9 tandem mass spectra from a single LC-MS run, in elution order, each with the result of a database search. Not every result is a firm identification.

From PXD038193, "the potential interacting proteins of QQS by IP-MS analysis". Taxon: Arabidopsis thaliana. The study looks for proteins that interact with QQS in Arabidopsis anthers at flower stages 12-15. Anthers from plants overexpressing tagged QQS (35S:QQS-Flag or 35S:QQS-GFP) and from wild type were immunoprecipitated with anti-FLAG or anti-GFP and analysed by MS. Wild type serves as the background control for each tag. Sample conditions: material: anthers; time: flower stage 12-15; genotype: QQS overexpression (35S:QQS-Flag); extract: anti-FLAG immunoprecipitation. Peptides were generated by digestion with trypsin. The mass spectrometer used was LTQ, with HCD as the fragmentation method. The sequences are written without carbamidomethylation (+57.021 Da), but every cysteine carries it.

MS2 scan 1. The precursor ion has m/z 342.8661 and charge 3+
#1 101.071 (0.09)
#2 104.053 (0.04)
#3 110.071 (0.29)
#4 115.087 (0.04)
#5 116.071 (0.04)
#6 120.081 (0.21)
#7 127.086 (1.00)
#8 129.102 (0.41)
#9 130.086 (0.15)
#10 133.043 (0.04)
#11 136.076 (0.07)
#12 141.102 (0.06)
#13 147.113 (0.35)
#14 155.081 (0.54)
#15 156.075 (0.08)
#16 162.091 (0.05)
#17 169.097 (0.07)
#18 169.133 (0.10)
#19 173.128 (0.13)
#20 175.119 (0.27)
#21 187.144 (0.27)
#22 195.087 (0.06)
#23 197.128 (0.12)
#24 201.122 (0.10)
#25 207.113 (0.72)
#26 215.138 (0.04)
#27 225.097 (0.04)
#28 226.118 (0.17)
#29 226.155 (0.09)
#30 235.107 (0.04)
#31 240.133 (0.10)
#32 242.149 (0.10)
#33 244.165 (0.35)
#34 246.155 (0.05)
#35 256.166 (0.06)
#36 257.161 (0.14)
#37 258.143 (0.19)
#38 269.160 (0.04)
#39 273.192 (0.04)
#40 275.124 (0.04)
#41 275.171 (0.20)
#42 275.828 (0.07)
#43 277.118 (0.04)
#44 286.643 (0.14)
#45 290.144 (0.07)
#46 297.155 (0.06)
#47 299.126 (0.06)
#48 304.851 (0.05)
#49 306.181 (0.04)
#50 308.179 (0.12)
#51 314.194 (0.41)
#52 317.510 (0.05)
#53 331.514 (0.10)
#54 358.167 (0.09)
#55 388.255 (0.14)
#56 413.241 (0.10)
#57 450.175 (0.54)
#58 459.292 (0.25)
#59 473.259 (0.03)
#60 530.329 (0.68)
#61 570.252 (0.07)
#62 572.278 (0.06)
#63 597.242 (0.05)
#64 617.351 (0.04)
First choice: NPVVVHHPK - possible
Interpreted peaks: 110.071 is H immonium, 129.102 is y1-H2O, 130.086 is y1-NH3, 147.113 is y1, 226.155 is y2-H2O, 244.165 is y2, 304.851 is y8 3+, 617.351 is y5

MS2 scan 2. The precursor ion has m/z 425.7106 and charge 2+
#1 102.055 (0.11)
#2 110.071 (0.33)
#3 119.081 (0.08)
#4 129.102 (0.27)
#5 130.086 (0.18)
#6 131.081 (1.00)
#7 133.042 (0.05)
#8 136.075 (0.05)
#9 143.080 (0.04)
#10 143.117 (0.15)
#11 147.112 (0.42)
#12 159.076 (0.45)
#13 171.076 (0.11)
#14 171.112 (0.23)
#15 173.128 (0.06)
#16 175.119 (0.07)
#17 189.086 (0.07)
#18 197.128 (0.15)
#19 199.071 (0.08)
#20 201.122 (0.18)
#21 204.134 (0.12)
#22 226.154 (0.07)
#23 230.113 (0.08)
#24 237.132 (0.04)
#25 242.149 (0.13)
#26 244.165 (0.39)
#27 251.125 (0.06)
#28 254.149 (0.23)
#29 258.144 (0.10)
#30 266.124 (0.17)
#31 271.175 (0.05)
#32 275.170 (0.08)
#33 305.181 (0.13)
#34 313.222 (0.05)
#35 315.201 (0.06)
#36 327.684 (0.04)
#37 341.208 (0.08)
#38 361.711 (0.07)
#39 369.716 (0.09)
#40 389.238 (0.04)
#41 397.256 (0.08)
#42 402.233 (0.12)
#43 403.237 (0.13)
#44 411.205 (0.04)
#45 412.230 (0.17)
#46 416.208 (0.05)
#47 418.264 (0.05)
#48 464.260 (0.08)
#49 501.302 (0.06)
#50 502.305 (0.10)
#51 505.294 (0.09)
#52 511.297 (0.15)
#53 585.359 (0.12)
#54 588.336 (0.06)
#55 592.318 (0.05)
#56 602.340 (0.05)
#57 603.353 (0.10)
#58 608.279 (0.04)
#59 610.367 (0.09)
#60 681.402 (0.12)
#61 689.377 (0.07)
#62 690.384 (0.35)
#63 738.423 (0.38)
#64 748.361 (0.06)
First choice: ESESLTGK - confident
Formula: C34H59N9O16; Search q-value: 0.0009
Interpreted peaks: 102.055 is a1, 129.102 is y1-H2O, 130.086 is y1-NH3, 147.112 is y1, 189.086 is a2, 199.071 is b2-H2O, 201.122 is y4-NH3 2+, 204.134 is y2, 305.181 is y3, 418.264 is y4, 505.294 is y5

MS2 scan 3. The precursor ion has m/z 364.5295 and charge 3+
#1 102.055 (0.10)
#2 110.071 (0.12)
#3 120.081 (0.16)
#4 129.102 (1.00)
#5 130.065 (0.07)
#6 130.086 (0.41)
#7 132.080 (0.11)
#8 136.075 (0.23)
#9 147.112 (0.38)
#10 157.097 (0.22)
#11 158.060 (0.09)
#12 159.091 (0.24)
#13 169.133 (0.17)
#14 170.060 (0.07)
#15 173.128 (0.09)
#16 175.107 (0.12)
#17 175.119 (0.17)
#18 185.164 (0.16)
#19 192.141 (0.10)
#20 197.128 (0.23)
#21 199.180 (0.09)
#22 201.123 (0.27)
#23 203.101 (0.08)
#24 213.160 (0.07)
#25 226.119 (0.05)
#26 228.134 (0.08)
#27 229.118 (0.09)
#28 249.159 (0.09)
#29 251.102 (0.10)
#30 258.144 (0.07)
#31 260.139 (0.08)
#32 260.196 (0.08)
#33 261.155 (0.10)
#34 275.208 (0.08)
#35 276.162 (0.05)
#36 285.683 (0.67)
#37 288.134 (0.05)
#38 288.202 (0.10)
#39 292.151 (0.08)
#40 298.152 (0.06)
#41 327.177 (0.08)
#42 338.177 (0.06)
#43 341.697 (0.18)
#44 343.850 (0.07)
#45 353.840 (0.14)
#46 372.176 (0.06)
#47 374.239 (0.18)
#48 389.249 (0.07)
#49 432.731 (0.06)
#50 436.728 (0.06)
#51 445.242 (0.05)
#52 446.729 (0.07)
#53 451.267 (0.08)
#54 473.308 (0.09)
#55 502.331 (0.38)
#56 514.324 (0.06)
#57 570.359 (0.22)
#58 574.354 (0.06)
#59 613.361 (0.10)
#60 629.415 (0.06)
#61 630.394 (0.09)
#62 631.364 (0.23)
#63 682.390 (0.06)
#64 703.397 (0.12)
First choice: TTWEEGLKK - confident
Formula: C49H78N12O16; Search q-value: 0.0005; Taxon: Arabidopsis thaliana
Interpreted peaks: 102.055 is E immonium, 129.102 is y1-H2O, 130.086 is y1-NH3, 147.112 is y1, 159.091 is W immonium, 175.107 is a2, 203.101 is b2, 275.208 is y2, 436.728 is y7-NH3 2+, 445.242 is y7 2+, 574.354 is y5, 703.397 is y6

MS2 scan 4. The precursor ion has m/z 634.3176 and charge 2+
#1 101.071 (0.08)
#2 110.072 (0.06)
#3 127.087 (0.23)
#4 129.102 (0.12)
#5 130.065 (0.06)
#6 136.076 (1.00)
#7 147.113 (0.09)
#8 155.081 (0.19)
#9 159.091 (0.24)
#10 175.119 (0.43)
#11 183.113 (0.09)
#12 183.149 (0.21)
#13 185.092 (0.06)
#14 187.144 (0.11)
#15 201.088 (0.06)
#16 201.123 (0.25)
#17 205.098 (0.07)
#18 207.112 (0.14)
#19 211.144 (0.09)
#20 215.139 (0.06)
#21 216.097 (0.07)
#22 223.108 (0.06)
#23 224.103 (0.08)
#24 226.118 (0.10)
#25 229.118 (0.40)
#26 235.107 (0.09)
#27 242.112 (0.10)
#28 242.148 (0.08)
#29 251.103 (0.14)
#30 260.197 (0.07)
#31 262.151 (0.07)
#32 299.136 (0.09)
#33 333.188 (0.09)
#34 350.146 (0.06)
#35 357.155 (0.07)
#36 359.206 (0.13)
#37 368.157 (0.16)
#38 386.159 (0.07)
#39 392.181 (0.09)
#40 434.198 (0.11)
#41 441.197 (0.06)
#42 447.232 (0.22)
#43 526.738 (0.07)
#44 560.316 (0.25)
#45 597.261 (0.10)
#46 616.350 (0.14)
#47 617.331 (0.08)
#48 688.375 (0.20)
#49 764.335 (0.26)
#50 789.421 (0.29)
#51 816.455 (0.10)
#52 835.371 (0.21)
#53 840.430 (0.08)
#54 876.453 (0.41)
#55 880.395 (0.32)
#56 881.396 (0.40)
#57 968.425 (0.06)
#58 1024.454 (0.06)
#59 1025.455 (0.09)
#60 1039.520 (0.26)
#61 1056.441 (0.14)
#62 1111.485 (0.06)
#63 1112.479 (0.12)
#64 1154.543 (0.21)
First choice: IDYSTQLNASR - confident
Formula: C53H86N16O20; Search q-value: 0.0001
Interpreted peaks: 101.071 is Q immonium, 136.076 is Y immonium, 175.119 is y1, 201.123 is a2, 223.108 is int. YS-CO, 229.118 is b2, 242.148 is int. QL, 251.103 is int. YS, 262.151 is y2, 333.188 is y3, 392.181 is b3, 447.232 is y4, 560.316 is y5, 688.375 is y6, 789.421 is y7, 876.453 is y8, 1039.520 is y9, 1154.543 is y10
Further peaks fit a co-eluting peptide: GPSGSPWYGSDR, 2+, precursor 633.28. Ions: 155.081 is b2, 242.112 is b3, 299.136 is b4, 434.198 is y4, 597.261 is y5, 880.395 is y7, 1024.454 is y9, 1111.485 is y10

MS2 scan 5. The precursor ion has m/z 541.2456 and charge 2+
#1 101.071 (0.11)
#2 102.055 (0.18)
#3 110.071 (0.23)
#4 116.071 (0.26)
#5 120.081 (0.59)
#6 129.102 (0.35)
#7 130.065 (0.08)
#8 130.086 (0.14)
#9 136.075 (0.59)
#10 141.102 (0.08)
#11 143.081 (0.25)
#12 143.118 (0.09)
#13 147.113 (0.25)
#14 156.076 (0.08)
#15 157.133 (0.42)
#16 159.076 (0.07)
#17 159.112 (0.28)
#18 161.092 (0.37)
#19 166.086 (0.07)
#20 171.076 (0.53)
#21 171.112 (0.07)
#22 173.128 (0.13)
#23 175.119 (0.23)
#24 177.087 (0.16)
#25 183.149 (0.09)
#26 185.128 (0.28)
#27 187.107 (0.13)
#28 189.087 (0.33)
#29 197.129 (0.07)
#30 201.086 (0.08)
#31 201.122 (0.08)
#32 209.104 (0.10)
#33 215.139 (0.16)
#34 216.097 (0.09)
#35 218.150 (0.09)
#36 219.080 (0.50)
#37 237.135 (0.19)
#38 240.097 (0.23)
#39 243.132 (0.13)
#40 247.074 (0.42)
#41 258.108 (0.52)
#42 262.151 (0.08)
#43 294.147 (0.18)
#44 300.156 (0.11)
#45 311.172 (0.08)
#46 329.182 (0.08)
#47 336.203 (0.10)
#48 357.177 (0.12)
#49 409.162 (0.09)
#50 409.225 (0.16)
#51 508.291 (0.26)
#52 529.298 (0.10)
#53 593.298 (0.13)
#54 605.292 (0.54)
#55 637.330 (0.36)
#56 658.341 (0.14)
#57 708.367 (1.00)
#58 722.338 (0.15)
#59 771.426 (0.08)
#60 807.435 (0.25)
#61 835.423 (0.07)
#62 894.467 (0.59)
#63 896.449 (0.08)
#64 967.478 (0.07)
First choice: DMIEAIDM[Oxidation]K - probable
Formula: C44H76N10O17S2; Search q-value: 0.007
Interpreted peaks: 102.055 is E immonium, 129.102 is y1-H2O, 130.086 is y1-NH3, 147.113 is y1, 219.080 is a2, 247.074 is b2, 294.147 is y2, 529.298 is y5-CH4SO, 593.298 is y5, 658.341 is y6-CH4SO, 722.338 is y6, 771.426 is y7-CH4SO, 835.423 is y7

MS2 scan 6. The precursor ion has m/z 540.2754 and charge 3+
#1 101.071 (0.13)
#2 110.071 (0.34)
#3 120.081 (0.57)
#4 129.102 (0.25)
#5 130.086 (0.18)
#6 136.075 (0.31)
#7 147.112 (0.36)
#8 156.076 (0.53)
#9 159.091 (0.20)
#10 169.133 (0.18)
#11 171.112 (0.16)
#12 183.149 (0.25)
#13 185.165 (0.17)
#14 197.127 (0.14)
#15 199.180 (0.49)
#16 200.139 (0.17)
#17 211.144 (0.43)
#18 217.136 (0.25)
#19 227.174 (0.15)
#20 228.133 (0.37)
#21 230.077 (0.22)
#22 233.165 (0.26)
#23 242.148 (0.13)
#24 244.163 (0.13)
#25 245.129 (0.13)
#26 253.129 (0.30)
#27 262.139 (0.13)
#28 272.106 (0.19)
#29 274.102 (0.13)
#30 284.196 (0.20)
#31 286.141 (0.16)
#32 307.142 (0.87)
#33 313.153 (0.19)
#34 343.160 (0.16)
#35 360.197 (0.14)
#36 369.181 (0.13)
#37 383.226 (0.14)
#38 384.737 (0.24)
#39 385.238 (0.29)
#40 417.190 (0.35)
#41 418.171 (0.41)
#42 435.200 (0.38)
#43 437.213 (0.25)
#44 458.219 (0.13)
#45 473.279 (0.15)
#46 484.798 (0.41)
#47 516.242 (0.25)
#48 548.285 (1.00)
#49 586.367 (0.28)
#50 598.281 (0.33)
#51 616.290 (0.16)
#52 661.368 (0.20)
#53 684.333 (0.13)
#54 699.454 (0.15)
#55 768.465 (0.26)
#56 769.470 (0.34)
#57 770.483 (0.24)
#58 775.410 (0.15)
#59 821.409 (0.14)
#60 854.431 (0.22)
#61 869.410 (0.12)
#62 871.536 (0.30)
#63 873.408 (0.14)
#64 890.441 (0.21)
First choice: IGDTAGTIDNIIQCK - confident
Formula: C67H115N19O25S; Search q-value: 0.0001
Interpreted peaks: 101.071 is Q immonium, 129.102 is y1-H2O, 130.086 is y1-NH3, 147.112 is y1, 171.112 is b2, 274.102 is int. GDT, 286.141 is b3, 307.142 is y2, 343.160 is int. IDN, 417.190 is y3-H2O, 418.171 is y3-NH3, 435.200 is y3, 437.213 is y7-NH3 2+, 458.219 is b5, 548.285 is y4, 598.281 is b7-H2O, 616.290 is b7, 661.368 is y5, 775.410 is y6, 873.408 is y7-NH3, 890.441 is y7

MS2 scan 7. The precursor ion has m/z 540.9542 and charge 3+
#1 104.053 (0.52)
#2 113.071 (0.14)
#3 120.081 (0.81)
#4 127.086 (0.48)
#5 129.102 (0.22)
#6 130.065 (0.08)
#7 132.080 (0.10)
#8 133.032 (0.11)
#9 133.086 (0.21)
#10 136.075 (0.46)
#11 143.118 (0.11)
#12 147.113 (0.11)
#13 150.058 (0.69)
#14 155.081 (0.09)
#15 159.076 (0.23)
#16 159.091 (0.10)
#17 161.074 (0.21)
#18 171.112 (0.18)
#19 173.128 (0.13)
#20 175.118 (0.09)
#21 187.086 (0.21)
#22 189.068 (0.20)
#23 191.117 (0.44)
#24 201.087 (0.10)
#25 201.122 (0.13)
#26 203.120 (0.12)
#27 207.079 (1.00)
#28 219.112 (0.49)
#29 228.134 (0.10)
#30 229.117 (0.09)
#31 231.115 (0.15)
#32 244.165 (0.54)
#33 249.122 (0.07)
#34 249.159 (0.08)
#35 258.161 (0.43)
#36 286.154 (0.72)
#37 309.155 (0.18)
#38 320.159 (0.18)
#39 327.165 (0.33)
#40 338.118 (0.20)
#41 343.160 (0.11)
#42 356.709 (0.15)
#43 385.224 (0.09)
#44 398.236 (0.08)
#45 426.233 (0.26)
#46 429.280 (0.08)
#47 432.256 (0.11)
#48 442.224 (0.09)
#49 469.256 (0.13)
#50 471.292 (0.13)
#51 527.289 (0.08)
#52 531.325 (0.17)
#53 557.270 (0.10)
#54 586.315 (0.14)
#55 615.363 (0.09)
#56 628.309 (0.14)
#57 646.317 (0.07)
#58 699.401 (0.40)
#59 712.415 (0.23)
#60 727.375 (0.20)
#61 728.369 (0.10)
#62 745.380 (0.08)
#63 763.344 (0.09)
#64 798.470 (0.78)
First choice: LGFAEVEYPWGKPK - probable
Formula: C79H113N17O20; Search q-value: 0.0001
Interpreted peaks: 120.081 is F immonium, 129.102 is y1-H2O, 136.075 is Y immonium, 143.118 is a2, 147.113 is y1, 159.091 is W immonium, 171.112 is b2, 244.165 is y2, 356.709 is y6 2+, 429.280 is y4, 469.256 is int. PWGK, 615.363 is y5, 712.415 is y6, 728.369 is b7-H2O, 745.380 is y13-H2O 2+

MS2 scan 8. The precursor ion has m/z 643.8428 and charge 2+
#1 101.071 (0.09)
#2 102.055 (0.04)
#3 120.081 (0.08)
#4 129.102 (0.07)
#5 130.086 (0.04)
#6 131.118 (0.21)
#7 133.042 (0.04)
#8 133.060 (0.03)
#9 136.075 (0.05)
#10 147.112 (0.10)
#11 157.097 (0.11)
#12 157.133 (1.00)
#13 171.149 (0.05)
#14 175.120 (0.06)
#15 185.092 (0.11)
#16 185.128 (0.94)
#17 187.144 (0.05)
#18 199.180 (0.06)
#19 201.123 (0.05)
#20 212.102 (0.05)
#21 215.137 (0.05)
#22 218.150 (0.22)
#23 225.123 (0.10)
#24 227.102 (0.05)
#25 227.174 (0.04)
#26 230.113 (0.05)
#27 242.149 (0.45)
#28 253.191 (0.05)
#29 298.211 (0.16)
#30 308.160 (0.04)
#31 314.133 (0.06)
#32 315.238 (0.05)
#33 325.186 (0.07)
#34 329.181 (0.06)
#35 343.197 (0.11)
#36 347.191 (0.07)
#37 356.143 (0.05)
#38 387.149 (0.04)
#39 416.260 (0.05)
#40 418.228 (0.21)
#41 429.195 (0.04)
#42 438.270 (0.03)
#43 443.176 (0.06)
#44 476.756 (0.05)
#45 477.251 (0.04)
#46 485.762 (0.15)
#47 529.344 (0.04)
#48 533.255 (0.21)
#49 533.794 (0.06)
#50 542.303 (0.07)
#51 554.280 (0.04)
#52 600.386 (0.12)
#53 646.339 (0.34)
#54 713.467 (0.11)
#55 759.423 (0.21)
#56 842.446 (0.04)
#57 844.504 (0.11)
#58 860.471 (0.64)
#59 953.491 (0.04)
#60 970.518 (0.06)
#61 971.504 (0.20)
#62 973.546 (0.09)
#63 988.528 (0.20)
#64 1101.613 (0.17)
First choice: SPEEMLAILQR - probable
Formula: C55H95N15O18S; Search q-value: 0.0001
Interpreted peaks: 101.071 is Q immonium, 102.055 is E immonium, 157.097 is a2, 175.120 is y1, 185.092 is b2, 314.133 is b3, 416.260 is y3, 443.176 is b4, 529.344 is y4, 600.386 is y5, 713.467 is y6, 844.504 is y7, 973.546 is y8

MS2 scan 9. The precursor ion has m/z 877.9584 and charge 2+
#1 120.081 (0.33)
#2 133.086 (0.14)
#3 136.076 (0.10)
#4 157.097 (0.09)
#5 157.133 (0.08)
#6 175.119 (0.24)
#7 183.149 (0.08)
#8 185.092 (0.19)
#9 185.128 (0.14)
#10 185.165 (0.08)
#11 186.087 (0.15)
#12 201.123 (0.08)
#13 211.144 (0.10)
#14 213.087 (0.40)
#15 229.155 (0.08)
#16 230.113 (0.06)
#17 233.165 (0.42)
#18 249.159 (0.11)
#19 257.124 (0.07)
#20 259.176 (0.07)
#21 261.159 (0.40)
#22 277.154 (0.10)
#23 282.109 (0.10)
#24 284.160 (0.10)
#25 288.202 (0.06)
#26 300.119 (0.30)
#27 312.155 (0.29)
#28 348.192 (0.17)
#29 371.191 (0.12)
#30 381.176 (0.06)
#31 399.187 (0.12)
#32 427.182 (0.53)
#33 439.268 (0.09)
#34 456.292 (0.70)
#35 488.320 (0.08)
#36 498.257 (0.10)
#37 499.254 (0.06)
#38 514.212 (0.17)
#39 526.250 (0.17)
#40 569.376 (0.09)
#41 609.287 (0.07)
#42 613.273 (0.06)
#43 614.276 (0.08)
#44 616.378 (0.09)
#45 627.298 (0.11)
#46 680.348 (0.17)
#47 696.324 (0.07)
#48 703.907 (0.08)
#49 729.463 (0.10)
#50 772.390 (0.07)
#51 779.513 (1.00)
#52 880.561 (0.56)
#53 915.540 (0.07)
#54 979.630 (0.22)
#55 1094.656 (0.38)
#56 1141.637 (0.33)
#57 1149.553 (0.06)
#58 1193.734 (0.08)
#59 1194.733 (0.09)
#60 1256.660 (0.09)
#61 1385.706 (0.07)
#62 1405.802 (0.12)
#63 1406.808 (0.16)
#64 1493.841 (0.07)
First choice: IAGQEDPEWLQSLLR - probable
Formula: C78H123N21O25; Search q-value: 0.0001
Interpreted peaks: 157.133 is a2, 175.119 is y1, 185.128 is b2, 288.202 is y2, 488.320 is y4, 499.254 is b5, 614.276 is b6, 616.378 is y5, 729.463 is y6, 915.540 is y7, 1141.637 is y9, 1256.660 is y10, 1385.706 is y11
Further peaks fit a co-eluting peptide: FLSPDVDVTPIIPALR, 2+, precursor 877.00. Ions: 261.159 is b2, 348.192 is b3, 456.292 is y4, 569.376 is y5, 779.513 is y7, 880.561 is y8, 979.630 is y9, 1094.656 is y10, 1405.802 is y13